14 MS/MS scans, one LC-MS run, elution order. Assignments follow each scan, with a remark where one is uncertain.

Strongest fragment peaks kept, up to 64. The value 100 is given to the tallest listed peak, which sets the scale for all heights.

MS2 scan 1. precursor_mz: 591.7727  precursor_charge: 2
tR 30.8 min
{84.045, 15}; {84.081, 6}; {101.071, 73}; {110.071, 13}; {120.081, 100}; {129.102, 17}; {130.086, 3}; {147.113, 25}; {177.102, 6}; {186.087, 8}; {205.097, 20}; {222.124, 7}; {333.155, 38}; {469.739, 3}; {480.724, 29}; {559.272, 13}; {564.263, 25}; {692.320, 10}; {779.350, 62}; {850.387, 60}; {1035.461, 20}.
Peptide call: FGQASQSNTDK, probability 98%
Calculated mass: 1181.5313 Da
Error: -0.4 ppm
Intensity explained: 94%
Protein match: ATP-dependent lipid A-core flippase (msbA, Q88D92)
Stretches of unproven order: S7-D10
Fragment ions:
m/z 147.113: y(1)
m/z 564.263: y(5)
m/z 692.320: y(6)
m/z 779.350: y(7)
m/z 850.387: y(8)
m/z 1035.461: y(10)
m/z 205.097: b(2)
m/z 333.155: b(3)
m/z 129.102: y(1)-H2O
m/z 130.086: y(1)-NH3
m/z 480.724: y(9)-H2O++
m/z 177.102: a(2)
m/z 186.087: internal GQ
m/z 84.045: Q-NH3 immonium
m/z 84.081: K-NH3 immonium
m/z 101.071: Q immonium
m/z 120.081: F immonium

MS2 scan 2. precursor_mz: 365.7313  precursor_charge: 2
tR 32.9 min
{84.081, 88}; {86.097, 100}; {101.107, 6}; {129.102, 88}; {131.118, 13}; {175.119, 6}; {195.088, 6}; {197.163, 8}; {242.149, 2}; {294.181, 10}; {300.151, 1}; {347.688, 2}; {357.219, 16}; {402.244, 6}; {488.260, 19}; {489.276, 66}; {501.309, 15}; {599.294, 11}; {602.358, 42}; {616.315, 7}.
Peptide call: KLSGGIR, probability 90%
Calculated mass: 729.4497 Da
Error: -2.3 ppm
Intensity explained: 64%
Stretches of unproven order: G4-I6
Fragment ions:
m/z 175.119: y(1)
m/z 402.244: y(4)
m/z 489.276: y(5)
m/z 602.358: y(6)
m/z 101.107: a(1)
m/z 357.219: precursor-NH3++
m/z 84.081: K-NH3 immonium
m/z 86.097: L/I immonium

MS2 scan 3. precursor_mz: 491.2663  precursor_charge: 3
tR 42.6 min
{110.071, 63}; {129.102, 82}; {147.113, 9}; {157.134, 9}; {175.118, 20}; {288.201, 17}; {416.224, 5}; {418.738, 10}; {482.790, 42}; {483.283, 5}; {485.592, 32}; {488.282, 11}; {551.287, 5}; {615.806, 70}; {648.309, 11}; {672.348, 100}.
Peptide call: KLEAERETVPGSR, probability 90%
Calculated mass: 1470.7791 Da
Error: -1.3 ppm
Intensity explained: 47%
Protein match: Molybdate-binding periplasmic protein (modA, Q88G97)
Stretches of unproven order: A4-V9, P10-S12
Fragment ions:
m/z 175.118: y(1)
m/z 416.224: y(4)
m/z 551.287: y(10)++
m/z 615.806: y(11)++
m/z 672.348: y(12)++
m/z 485.592: precursor-NH3+++

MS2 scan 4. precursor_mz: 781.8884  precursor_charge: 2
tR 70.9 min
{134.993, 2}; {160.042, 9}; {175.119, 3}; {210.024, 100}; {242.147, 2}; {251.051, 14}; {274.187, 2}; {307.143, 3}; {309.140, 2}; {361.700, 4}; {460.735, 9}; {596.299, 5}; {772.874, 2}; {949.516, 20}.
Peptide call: unknown

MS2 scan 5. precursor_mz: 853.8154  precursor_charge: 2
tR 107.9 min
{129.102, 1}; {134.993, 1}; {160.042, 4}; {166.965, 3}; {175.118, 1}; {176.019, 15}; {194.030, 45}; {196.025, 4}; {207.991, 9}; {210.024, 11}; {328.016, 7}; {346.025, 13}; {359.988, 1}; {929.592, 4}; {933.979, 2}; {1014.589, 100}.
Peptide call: unknown

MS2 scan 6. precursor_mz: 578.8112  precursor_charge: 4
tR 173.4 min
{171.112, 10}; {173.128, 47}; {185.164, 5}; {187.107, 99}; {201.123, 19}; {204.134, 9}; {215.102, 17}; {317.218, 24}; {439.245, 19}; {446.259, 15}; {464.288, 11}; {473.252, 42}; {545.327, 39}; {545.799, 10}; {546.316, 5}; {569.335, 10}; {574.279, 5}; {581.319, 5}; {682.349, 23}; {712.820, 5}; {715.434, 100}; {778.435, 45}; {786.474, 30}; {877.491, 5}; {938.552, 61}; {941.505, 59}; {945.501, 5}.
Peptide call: NHKDVAIVVNASDYAGIVEGLK, probability 85%; alternatively another sequence or form, probability 15%
Calculated mass: 2311.2172 Da
Error: -0.7 ppm
Intensity explained: 55%
Protein match: Bifunctional purine biosynthesis protein PurH (purH, Q88DK3)
Stretches of unproven order: N1-V8, V9-N10, S12-D13, G16-I17, G20-K22
Fragment ions:
m/z 317.218: y(3)
m/z 446.259: y(4)
m/z 545.327: y(5)
m/z 715.434: y(7)
m/z 786.474: y(8)
m/z 877.491: b(8)
m/z 439.245: b(8)++
m/z 545.799: b(10)++
m/z 581.319: b(11)++
m/z 682.349: b(13)++
m/z 171.112: internal VA
m/z 187.107: internal DV-CO
m/z 215.102: internal DV

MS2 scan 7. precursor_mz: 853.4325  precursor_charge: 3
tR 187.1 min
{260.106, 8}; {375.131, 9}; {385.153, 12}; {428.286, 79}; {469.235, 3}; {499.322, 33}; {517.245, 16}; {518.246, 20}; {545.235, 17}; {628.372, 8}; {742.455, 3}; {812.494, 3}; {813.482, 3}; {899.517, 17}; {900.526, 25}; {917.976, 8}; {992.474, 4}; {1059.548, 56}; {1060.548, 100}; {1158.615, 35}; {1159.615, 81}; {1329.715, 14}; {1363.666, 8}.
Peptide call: no reliable match

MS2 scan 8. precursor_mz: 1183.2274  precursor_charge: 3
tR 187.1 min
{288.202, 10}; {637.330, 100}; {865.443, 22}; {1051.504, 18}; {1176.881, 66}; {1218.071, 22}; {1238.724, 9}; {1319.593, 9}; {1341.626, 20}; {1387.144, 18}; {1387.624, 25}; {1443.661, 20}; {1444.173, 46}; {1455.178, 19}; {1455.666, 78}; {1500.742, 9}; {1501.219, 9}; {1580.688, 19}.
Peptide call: NSTM(ox)VIISHDRHFLNSVC(cam)THMADLDYGELR, probability 90%
Calculated mass: 3546.6442 Da
Error: +4.5 ppm
Intensity explained: 50%
Stretches of unproven order: N1-I6, S8-V17, C18-T19, H20-M21, A22-D23, L24-D25, Y26-E28, L29-R30
Fragment ions:
m/z 288.202: y(2)
m/z 637.330: y(5)
m/z 865.443: y(7)
m/z 1051.504: y(9)
m/z 1319.593: y(11)
m/z 1580.688: y(13)
m/z 1387.144: y(23)++
m/z 1443.661: y(24)++
m/z 1444.173: y(24)++ M+1

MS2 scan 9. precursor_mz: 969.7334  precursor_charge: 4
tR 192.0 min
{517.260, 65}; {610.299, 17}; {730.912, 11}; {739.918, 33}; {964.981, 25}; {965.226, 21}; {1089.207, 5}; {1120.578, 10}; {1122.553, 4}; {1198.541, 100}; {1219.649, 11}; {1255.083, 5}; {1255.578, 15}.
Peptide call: no peptide assigned

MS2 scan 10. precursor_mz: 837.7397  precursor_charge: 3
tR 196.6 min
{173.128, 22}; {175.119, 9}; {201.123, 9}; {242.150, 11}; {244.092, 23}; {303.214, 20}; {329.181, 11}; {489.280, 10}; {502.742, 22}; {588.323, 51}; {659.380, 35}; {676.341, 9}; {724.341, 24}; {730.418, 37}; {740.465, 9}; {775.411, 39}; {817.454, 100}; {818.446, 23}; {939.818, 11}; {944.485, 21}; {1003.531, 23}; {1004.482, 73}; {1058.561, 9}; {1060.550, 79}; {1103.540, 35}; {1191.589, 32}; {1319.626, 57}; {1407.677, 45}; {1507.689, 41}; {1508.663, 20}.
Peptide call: unidentified

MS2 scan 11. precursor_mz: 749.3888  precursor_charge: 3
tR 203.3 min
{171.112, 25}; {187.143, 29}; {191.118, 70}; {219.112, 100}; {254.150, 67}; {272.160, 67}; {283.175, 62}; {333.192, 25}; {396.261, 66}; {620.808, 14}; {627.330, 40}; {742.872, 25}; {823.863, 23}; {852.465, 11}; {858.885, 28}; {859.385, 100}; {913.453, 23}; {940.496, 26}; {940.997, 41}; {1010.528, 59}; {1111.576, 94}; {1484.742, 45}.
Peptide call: no reliable match

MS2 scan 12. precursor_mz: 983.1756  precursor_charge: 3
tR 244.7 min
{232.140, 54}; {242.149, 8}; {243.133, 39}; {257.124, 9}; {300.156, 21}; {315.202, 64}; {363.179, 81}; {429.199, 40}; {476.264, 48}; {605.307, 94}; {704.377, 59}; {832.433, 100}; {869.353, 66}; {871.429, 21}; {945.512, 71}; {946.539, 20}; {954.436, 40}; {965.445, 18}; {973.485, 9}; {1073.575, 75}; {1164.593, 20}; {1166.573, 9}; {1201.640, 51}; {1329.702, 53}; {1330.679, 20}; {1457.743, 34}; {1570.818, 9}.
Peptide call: GELEITDLNNLYLQQEQLQVEIMGR selected as M+1, probability 90%
Calculated mass: 2945.4804 Da
Intensity explained: 65%
Stretches of unproven order: G1-L3, I5-L8, N9-Q14, Q15-E16, G24-R25
Fragment ions:
m/z 232.140: y(2)
m/z 363.179: y(3)
m/z 476.264: y(4)
m/z 605.307: y(5)
m/z 704.377: y(6)
m/z 832.433: y(7)
m/z 945.512: y(8)
m/z 1073.575: y(9)
m/z 1330.679: y(11)
m/z 300.156: b(3)
m/z 429.199: b(4)
m/z 871.429: b(8)
m/z 242.149: internal LQ
m/z 243.133: internal EL
m/z 257.124: internal QQ

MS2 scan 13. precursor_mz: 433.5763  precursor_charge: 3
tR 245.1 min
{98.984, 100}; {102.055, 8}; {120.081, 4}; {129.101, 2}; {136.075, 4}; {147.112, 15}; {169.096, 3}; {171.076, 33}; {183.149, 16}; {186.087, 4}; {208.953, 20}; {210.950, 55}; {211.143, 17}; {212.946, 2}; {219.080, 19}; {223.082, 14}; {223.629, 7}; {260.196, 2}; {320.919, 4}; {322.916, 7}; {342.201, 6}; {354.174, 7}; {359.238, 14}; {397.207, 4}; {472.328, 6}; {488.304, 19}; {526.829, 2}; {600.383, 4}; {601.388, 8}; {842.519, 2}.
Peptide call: DMPLLEQILAR, probability 85%; alternatively another sequence or form, probability 15%
Calculated mass: 1297.7064 Da
Error: +0.5 ppm
Intensity explained: 13%
Protein match: Flagellar biosynthesis protein FlgN (PP_4396, Q88EQ7)
Stretches of unproven order: D1-M2, P3-L4, L5-E6, L9-R11
Fragment ions:
m/z 359.238: y(3)
m/z 472.328: y(4)
m/z 600.383: y(5)
m/z 842.519: y(7)
m/z 526.829: y(9)++
m/z 219.080: a(2)
m/z 102.055: E immonium

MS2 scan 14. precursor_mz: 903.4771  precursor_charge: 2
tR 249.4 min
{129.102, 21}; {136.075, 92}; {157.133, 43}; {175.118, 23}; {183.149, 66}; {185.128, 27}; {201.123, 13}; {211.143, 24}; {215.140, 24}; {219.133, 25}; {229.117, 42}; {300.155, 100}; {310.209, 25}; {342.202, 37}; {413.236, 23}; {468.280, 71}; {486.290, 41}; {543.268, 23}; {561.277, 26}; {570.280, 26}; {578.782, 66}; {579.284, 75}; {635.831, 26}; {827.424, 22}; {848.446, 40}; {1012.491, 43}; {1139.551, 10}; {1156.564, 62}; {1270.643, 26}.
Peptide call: no peptide assigned

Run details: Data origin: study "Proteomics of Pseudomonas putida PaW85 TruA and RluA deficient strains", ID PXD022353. The sample derives from Pseudomonas putida KT2440. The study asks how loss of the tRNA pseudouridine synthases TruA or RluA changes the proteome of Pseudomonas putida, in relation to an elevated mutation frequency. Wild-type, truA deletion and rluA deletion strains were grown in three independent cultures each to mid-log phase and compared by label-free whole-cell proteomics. Sample conditions: strain: PaW85 (KT2440 isogenic); material: whole cells; genotype: rluA deletion; medium: M9 glucose + casamino acids; time: mid-log phase. Proteins were cut into peptides with trypsin. Instrument for these spectra: LTQ Orbitrap XL.